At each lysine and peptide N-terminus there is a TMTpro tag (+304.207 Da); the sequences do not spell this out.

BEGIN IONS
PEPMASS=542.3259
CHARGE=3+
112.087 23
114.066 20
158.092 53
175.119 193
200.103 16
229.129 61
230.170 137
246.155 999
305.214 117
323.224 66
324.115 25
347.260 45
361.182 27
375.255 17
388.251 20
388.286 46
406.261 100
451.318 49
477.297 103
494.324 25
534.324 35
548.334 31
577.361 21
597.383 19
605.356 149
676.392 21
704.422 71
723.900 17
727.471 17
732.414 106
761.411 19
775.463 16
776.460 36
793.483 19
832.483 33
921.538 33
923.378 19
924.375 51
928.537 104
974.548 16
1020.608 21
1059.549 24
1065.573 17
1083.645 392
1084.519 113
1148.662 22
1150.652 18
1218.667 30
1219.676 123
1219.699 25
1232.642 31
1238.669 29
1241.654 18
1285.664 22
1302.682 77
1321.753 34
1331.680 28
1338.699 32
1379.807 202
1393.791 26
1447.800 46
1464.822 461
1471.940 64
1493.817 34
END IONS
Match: TAQVQKDAR (99%)
Modifications: only the fixed ones
Share of listed intensity explained: 49%
Backbone bonds with an ion: 8 of 8
Residues whose order the peaks leave open: none
Fragment assignments: R-NH3 immonium at 112.087; y1-NH3 at 158.092; y1 at 175.119; int AQ at 200.103; y2-NH3 at 229.129; y2 at 246.155; tag ion at 305.214; y3 at 361.182; b1 at 406.261; b2 at 477.297; int KD at 548.334; a3 at 577.361; b3 at 605.356; int QKD at 676.392; b4 at 704.422; int VQKD at 775.463; y4-NH3 at 776.460; y4 at 793.483; b5 at 832.483; y5 at 921.538; y6 at 1020.608; y7 at 1148.662; y8 at 1219.699; b7 at 1379.807

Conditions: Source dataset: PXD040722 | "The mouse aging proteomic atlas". The sample comes from Mus musculus. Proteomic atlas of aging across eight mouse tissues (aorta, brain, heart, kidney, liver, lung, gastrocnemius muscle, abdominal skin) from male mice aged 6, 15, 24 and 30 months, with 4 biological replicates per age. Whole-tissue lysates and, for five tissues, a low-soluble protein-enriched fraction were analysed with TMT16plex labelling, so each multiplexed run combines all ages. The sample: strain: C57BL/6J; genotype: wild type; mixed in run: ages 6, 15, 24 and 30 months. Peptides were generated by digestion with trypsin. Run on Orbitrap Fusion Lumos.